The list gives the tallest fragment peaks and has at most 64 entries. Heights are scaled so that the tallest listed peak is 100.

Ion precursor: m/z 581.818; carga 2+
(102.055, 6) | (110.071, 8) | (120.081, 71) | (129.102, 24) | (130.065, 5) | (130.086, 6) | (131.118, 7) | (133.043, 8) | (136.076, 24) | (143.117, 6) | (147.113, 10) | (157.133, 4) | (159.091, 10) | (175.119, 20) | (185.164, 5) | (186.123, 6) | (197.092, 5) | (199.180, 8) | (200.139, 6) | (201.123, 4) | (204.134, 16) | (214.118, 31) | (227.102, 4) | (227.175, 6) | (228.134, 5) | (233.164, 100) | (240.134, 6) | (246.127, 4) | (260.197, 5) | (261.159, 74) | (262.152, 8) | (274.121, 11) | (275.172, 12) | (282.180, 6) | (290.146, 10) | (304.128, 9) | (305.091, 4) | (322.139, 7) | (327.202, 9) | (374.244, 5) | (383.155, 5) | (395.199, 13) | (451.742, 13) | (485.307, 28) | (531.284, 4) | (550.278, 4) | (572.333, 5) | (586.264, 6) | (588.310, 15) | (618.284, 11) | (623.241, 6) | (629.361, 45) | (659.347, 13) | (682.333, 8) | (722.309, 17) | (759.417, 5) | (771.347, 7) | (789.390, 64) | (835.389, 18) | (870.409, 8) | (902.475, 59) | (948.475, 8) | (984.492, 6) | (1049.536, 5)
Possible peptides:
1. LFLC[Carbamidomethyl]GSPLAGK: 0.65
2. LFIC[Carbamidomethyl]GSPLAGK: 0.35
Precursor neutral mass: 1161.621 Da
Labelled peaks, taking the likeliest candidate: 120.081 [imm(F)] | 129.102 [y1-H2O] | 130.086 [y1-NH3] | 133.043 [imm(C(cam))] | 147.113 [y1] | 186.123 [y2-H2O] | 204.134 [y2] | 233.164 [a2] | 246.127 [int(LC[Carbamidomethyl]-CO)] | 261.159 [b2] | 274.121 [int(LC[Carbamidomethyl])] | 275.172 [y3] | 282.180 [int(PLA)] | 305.091 [int(C[Carbamidomethyl]GS)] | 374.244 [b3] | 395.199 [y8^2] | 451.742 [y9^2] | 485.307 [y5] | 572.333 [y6] | 629.361 [y7] | 789.390 [y8] | 902.475 [y9] | 1049.536 [y10]

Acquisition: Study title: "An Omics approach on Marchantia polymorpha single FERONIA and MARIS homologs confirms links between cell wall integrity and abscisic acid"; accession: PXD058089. Sample species: Marchantia polymorpha. The sample: run type: fraction series; material: thallus with rhizoids; pooled conditions: Tak-1, Tak-2, Mpfer-1, Mpmri-1; extract: strong cation exchange fractionation; fraction: SCX fraction 8. The digesting enzyme was trypsin. Instrument: Q Exactive Plus (fragmentation by HCD).